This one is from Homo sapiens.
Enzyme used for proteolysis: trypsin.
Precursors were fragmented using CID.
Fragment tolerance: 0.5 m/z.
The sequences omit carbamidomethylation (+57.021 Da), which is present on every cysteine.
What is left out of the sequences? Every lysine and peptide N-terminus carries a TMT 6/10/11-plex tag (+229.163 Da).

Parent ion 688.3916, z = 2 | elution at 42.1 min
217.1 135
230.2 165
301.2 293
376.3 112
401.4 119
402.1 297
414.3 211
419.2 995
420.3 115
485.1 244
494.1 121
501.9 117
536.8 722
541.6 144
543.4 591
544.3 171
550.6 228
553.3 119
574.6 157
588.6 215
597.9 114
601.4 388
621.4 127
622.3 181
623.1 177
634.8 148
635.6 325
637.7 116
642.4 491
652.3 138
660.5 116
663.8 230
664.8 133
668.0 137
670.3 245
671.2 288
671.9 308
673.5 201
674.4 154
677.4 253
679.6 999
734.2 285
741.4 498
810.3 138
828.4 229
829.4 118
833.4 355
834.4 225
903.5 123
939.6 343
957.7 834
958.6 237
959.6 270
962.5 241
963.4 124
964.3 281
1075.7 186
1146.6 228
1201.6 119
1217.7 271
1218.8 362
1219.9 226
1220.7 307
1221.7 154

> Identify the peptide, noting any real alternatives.
- ALEVVSEPFR (almost certain, 99%)

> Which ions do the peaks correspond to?
y3 +PFR = 419.2 | y6 +VSE = 734.2 | y7 +V = 833.4 | y8 +E = 962.5 | y9 +L = 1075.7 | b1 +A = 301.2 | b2 +L = 414.3 | b3 +E = 543.4 | b4 +V = 642.4 | b5 +V = 741.4 | b6 +S = 828.4 | b7 +E = 957.7 | b9 +PF = 1201.6 | b7-H2O = 939.6 | parent-H2O++ = 679.6 | y3 isotope = 420.3 | b3 isotope = 544.3 | b6 isotope = 829.4 | y7 isotope = 834.4 | b7 isotope = 958.6 | y8 isotope = 963.4

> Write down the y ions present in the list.
y3, y6, y7, y8 and y9.